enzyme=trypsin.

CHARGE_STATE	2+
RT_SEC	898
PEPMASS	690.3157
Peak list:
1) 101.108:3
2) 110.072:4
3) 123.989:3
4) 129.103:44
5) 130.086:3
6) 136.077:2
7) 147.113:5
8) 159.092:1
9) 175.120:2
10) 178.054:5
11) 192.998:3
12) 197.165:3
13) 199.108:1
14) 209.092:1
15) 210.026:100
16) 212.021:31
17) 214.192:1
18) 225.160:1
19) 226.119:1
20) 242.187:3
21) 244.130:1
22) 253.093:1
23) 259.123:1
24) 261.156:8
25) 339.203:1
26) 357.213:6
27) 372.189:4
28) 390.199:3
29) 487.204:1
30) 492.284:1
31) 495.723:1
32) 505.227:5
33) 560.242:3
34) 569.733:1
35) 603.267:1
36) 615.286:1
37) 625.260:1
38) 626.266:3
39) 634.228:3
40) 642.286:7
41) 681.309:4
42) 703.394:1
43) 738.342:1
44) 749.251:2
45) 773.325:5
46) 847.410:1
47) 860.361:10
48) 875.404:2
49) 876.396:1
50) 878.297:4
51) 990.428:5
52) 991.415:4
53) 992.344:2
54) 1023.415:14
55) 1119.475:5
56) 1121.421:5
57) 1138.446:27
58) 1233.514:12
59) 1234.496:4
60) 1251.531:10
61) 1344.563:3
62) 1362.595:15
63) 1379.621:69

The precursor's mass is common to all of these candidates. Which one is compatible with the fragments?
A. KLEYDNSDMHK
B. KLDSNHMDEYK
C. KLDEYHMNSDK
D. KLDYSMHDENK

Option D: KLDYSMHDENK. In terms of matched b and y ions, the counts are 7 for A, 9 for B, 9 for C and 21 for D.

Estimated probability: 0.99
Marked peaks:
- precursor, 1379.62
- y1-H2O, 129.10
- y9, 1138.45
- y8, 1023.42
- b10, 1233.51
- y10, 1251.53
- y7, 860.36
- y2, 261.16
- y5, 642.29
- b3, 357.21
- y6, 773.33
- b9, 1119.48
- y1, 147.11
- b8, 990.43
- y4, 505.23
- y9-NH3, 1121.42
- immonium H, 110.07
- y10-NH3, 1234.50
- y3-H2O, 372.19
- precursor-H2O++, 681.31
- y10++, 626.27
- a1, 101.11
- b2, 242.19
- b9++, 560.24
- y3, 390.20
- y1-NH3, 130.09
- immonium Y, 136.08
- b7, 875.40
- b2-NH3, 225.16
- a7, 847.41
- a2, 214.19
- y2-NH3, 244.13
- b8++, 495.72
- b6, 738.34
- y9++, 569.73
- y5-NH3, 625.26
- b3-H2O, 339.20
- b8-NH3++, 487.20